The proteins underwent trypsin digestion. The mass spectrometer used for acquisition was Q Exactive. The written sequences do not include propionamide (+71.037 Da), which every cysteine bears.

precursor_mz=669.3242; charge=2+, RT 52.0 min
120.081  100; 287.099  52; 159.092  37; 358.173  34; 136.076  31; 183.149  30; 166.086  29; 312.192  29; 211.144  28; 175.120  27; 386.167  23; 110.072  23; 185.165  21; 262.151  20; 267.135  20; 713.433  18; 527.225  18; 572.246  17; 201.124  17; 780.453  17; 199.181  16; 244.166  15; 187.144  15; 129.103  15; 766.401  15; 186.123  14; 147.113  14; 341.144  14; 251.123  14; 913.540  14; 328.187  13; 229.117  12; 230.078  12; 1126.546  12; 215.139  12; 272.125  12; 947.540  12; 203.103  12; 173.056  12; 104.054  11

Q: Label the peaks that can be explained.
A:
166.086: y1
267.135: y2
766.401: y7
173.056: b2
287.099: b3
386.167: b4
572.246: b5
358.173: a4
312.192: internal PIT
120.081: F immonium
159.092: W immonium

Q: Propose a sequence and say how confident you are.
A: GDNVWPITSTTF - 0.99